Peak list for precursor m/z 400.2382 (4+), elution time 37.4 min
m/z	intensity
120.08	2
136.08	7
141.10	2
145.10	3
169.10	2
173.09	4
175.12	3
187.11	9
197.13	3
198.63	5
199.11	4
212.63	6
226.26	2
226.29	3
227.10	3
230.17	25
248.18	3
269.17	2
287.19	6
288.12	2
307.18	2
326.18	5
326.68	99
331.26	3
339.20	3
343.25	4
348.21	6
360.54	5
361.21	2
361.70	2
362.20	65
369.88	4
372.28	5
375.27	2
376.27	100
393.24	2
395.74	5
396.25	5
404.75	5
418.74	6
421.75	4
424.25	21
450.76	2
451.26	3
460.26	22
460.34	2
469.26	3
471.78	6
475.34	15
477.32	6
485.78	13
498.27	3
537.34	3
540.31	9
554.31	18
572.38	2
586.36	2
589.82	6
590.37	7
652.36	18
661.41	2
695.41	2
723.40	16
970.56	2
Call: (+229.16)-GHLDALTADVK(+229.16), probability 99%
Mods: a TMT 6/10/11-plex tag on the N-terminus and a TMT 6/10/11-plex tag on K11; Molecular formula: C65[13C]8H122N16[15N]2O21; Error: -0.3 ppm; Intensity explained: 69%; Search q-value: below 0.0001; Order not shown by the fragments: none
Marked peaks:
376.27,y1
475.34,y2
590.37,y3
661.41,y4
287.19,b1
424.25,b2
212.63,b2++
537.34,b3
269.17,b3++
652.36,b4
326.68,b4++
723.40,b5
362.20,b5++
418.74,b6++
469.26,b7++
460.26,b7-H2O++
145.10,TA-CO internal
173.09,TA internal
288.12,TAD internal
230.17,tag ion

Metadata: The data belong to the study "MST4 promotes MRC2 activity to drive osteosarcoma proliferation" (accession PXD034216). Sampled organism(s): Homo sapiens. Experimental condition: strain: SaOS-2; material: osteosarcoma cells; tmt mix: MST4 overexpression and empty vector control, three replicates each. For digestion, trypsin was used. How were the spectra acquired? On Orbitrap Fusion, using HCD.